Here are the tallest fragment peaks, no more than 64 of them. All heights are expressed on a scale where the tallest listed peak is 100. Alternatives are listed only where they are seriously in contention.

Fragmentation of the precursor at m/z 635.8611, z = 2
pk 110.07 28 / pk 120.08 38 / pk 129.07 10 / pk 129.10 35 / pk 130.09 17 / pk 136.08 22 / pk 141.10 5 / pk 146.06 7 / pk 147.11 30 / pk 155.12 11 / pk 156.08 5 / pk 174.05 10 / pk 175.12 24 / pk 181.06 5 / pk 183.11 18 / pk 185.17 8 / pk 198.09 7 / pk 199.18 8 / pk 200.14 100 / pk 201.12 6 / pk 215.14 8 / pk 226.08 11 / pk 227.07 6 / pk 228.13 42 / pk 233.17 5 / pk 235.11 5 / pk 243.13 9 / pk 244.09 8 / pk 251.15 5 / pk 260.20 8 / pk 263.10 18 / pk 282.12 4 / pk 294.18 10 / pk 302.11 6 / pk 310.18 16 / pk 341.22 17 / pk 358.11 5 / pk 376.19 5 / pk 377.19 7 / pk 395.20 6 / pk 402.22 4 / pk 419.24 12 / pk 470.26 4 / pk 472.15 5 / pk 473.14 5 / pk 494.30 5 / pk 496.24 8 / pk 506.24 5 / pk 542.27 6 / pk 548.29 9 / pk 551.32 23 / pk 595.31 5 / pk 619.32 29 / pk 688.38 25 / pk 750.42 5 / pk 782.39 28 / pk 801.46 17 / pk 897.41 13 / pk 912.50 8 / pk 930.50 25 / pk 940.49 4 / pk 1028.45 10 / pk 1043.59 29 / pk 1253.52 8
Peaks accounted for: [(147.11, "y(1)"), (294.18, "y(2)"), (494.30, "y(4)"), (551.32, "y(5)"), (688.38, "y(6)"), (801.46, "y(7)"), (930.50, "y(8)"), (1043.59, "y(9)"), (228.13, "b(2)"), (341.22, "b(3)"), (470.26, "b(4)"), (129.10, "y(1)-H2O"), (130.09, "y(1)-NH3"), (912.50, "y(8)-H2O"), (200.14, "a(2)"), (183.11, "SL-H2O internal"), (201.12, "SL internal"), (215.14, "IE-CO internal"), (243.13, "IE internal"), (251.15, "LH internal"), (282.12, "HGS internal"), (395.20, "LHGS internal"), (110.07, "imm H"), (120.08, "imm F")]
Proposed peptides:
  NLIELHGSLFK - 99%
Elemental formula: C59H95N15O16
Calculated mass: 1269.7081 Da
Precursor mass error: -0.4 ppm
Bond coverage: 8 of 10
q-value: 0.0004
Stretches of unproven order: N1-L2, S8-L9

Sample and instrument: Organisms in this study: Spodoptera frugiperda and Trichoplusia ni. Recorded for this sample: strain: Sf21; material: cells; extract: tryptic peptides, high pH reversed-phase prefractionated; method: MaxQuant Andromeda peak list, HCD FTMS. Peptides were generated by digestion with trypsin. Peaks come from MaxQuant's processed lists, in which most multiply charged fragments are given as 1+.